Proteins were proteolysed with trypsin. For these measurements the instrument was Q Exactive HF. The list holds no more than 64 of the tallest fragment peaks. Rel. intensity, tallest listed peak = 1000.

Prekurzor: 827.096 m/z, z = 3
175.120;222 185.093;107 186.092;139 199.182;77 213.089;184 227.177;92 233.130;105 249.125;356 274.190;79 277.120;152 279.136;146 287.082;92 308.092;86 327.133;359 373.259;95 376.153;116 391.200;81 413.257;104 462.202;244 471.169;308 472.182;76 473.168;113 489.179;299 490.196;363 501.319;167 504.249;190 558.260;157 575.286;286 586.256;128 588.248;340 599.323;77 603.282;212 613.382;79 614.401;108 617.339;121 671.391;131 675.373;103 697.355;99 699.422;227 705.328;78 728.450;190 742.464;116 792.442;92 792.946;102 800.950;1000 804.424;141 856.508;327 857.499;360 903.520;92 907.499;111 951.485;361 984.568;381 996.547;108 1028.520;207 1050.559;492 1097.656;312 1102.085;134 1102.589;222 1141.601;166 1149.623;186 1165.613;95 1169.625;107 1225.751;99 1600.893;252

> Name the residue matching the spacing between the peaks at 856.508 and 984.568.
The spacing comes out at 128.060. That corresponds to glutamine (Q), residue mass 128.059.

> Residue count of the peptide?
The peptide has 20 residues.

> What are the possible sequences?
{"FEPDNYLPYDKLQQNLQVVR": "confident, 99%"}

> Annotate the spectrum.
175.120  y1
274.190  y2
373.259  y3
501.319  y4
614.401  y5
728.450  y6
856.508  y7
984.568  y8
1097.656  y9
1225.751  y10
613.382  y10^2
1600.893  y13
800.950  y13^2
857.499  y14^2
1102.085  y18^2
277.120  b2
792.442  y13-NH3^2
249.125  a2
327.133  PDN internal
376.153  PYD internal
391.200  NYL internal
490.196  PDNY internal
504.249  PYDK internal
603.282  PDNYL internal
617.339  PYDKL internal
792.946  y13-NH3^2 M+1
1102.589  y18^2 M+1